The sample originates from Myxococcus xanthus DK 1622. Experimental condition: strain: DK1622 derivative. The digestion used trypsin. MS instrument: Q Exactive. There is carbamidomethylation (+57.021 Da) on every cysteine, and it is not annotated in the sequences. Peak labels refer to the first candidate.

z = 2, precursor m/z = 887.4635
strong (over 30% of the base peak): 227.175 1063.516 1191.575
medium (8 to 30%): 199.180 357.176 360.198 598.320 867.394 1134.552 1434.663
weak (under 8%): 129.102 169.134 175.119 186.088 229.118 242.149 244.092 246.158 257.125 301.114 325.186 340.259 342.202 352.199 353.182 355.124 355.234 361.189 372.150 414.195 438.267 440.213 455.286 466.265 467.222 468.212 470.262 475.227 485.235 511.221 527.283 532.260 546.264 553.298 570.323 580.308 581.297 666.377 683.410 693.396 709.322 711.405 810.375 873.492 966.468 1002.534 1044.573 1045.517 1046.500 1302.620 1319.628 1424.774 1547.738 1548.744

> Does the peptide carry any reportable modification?
Nope.

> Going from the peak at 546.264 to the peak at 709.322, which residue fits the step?
The distance between the peaks is 163.058, which fits the residue mass of tyrosine (Y), 163.063.

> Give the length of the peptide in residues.
The peptide has 17 residues.

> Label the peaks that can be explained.
175.119 = y1 +R, 246.158 = y2 +A, 360.198 = y3 +N, 475.227 = y4 +D, 546.264 = y5 +A, 709.322 = y6 +Y, 810.375 = y7 +T, 867.394 = y8 +G, 966.468 = y9 +V, 1063.516 = y10 +P, 532.260 = y10(2+), 1134.552 = y11 +A, 1191.575 = y12 +G, 1319.628 = y13 +Q, 1434.663 = y14 +D, 1547.738 = y15 +L, 227.175 = b2 +LL, 340.259 = b3 +L, 455.286 = b4 +D, 711.405 = b7 +QGA, 1045.517 = y10-H2O, 1046.500 = y10-NH3, 1302.620 = y13-NH3, 693.396 = b7-H2O, 199.180 = a2, 683.410 = a7, 186.088 = int QG, 229.118 = int LD, 244.092 = int DQ, 257.125 = int QGA, 301.114 = int DQG, 325.186 = int GAPV, 342.202 = int LLD, 357.176 = int LDQ, 372.150 = int DQGA, 414.195 = int LDQG, 470.262 = int LLDQ, 1548.744 = y15 13C

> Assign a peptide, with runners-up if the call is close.
- LLLDQGAPVGTYADNAR (0.99)

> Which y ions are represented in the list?
y1, y2, y3, y4, y5, y6, y7, y8, y9, y10, y11, y12, y13, y14 and y15.

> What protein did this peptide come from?
Long-chain-fatty-acid--CoA ligase (MXAN_2959, Q1D855), residues 532 to 548.